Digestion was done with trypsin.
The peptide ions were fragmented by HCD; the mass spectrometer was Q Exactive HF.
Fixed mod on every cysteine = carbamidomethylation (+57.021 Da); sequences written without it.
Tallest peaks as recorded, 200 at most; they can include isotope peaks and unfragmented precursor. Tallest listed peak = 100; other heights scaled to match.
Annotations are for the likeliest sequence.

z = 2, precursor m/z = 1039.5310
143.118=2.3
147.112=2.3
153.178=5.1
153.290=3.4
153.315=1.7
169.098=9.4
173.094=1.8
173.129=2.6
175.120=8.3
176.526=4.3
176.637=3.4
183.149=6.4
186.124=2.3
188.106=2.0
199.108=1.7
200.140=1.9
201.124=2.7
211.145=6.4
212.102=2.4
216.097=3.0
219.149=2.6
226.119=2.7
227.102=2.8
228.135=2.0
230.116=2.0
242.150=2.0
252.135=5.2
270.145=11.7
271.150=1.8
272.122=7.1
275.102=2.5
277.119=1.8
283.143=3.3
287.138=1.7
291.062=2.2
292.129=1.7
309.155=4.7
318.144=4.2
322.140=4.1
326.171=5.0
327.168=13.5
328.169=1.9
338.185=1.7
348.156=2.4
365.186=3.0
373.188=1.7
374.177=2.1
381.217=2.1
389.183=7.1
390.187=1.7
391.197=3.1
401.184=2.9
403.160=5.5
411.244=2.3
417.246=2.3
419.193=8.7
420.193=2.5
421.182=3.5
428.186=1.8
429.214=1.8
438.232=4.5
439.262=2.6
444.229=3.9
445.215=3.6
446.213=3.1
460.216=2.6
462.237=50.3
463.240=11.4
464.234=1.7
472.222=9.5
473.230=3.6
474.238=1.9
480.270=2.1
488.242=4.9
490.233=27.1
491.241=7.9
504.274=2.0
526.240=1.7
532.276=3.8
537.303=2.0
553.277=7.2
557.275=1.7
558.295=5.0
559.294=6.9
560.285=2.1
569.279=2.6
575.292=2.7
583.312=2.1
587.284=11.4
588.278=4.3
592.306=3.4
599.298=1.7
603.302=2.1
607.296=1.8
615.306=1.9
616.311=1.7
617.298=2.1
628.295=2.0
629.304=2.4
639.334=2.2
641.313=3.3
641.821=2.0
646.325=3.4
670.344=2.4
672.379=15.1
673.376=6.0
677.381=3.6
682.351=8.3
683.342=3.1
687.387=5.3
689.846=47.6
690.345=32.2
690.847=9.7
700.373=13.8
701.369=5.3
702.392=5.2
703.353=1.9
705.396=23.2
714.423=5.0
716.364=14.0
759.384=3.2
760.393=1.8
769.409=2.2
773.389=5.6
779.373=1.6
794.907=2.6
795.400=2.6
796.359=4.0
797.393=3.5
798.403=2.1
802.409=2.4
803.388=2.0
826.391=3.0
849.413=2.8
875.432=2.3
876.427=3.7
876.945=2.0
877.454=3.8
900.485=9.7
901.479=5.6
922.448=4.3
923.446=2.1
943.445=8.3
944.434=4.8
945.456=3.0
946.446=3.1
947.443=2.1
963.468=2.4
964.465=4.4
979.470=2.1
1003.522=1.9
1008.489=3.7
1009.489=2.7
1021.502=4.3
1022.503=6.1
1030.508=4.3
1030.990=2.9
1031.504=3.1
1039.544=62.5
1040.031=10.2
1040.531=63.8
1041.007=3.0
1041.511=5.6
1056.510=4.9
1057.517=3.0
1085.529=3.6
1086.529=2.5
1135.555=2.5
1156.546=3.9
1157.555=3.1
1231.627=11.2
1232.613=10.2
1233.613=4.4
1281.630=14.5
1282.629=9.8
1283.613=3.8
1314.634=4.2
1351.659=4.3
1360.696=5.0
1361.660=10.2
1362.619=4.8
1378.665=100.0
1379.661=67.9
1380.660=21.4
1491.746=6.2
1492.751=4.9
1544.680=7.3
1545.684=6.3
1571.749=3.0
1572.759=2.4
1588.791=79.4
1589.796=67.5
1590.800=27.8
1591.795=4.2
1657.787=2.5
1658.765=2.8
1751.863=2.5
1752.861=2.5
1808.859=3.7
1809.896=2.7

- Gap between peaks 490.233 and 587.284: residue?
  Gap 97.051: proline (P), residue mass 97.053.

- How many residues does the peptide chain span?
  Its length is 18 residues.

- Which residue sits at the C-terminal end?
  Arginine (R)

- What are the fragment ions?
  - y1, 175.120
- y2, 338.185
- y4, 553.277
- y6, 796.359
- y7, 943.445
- y8, 1056.510
- y10, 1281.630
- y10++, 641.313
- y11, 1378.665
- y11++, 689.846
- y12, 1491.746
- y13, 1588.791
- y13++, 794.907
- y14, 1751.863
- y14++, 876.427
- b2, 169.098
- b3, 270.145
- b4, 327.168
- b5, 490.233
- b6, 587.284
- b7, 700.373
- y11-H2O, 1360.696
- y11-NH3, 1361.660
- b3-H2O, 252.135
- b4-H2O, 309.155
- b5-H2O, 472.222
- b6-H2O, 569.279
- b7-H2O, 682.351
- a3, 242.150
- a5, 462.237
- a7, 672.379
- precursor-H2O++, 1030.508
- precursor-NH3++, 1030.990
- int(AT), 173.094
- int(PL-CO), 183.149
- int(PL), 211.145
- int(ATG-H2O), 212.102
- int(SQ), 216.097
- int(PQ), 226.119
- int(ATG), 230.116
- int(QY), 292.129
- int(GYP), 318.144
- int(TGY), 322.140
- int(TGYP), 419.193
- b3 13C, 271.150
- b4 13C, 328.169
- int(TGYP) 13C, 420.193
- a5 13C, 463.240
- b5 13C, 491.241
- a7 13C, 673.376
- y11++ 13C, 690.345
- y11++ 13C2, 690.847
- y8 13C, 1057.517
- y10 13C, 1282.629
- y11 13C, 1379.661
- y11 13C2, 1380.660
- y12 13C, 1492.751
- y13 13C, 1589.796
- y13 13C2, 1590.800
- y13 13C3, 1591.795
- y14 13C, 1752.861

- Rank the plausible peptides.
  PATGYPLPPQIFNESQYR 99%

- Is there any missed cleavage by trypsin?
  Count: 0.

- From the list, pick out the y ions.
  y1, y2, y4, y6, y7, y8, y10, y11, y12, y13 and y14.

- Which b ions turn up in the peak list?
  b2, b3, b4, b5, b6 and b7.